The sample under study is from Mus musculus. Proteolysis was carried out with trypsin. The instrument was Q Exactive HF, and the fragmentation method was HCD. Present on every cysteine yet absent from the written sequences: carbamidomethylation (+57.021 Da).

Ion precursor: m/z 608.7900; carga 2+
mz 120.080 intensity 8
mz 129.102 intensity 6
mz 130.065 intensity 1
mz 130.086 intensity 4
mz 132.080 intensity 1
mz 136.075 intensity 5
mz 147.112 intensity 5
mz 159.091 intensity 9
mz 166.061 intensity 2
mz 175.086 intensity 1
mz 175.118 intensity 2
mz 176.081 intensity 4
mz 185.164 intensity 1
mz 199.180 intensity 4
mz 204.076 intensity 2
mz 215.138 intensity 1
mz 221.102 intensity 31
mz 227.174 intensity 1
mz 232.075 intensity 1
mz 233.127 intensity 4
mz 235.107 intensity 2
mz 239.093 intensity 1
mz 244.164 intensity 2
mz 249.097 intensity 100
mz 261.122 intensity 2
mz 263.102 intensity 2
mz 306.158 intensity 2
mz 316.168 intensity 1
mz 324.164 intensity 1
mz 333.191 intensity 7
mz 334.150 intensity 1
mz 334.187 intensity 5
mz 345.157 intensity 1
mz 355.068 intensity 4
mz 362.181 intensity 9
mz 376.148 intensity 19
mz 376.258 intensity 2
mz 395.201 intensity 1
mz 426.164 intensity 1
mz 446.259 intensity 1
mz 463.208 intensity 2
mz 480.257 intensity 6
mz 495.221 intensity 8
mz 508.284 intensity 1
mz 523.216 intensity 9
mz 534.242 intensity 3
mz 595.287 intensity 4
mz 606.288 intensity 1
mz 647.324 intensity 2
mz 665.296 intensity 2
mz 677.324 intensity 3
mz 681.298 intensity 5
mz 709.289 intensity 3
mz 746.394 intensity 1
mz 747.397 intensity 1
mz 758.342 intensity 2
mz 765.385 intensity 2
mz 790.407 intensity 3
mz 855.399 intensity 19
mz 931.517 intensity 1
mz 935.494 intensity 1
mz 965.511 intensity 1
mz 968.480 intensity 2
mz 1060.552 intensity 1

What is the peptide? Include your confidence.
[Gln->pyro-Glu]-QHIPYDFWK
Est. probability: 0.99

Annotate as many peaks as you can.
120.080 → imm(F)
129.102 → y1-18
130.086 → y1-17
136.075 → imm(Y)
147.112 → y1
159.091 → imm(W)
221.102 → a2
232.075 → b2-17
233.127 → internal PY-28
235.107 → internal DF-28
249.097 → b2
261.122 → internal PY
263.102 → internal DF
316.168 → y2-17
333.191 → y2
334.187 → a3
345.157 → b3-17
362.181 → b3
376.148 → internal PYD
426.164 → internal YDF
480.257 → y3
523.216 → internal PYDF
595.287 → y4
758.342 → y5
855.399 → y6
968.480 → y7
Likely also present: LIEALSHEAIVLAACGR (3+, m/z 608.33): y1 175.118, b2 227.174, y4 463.208, y5 534.242, y6 647.324, y7 746.394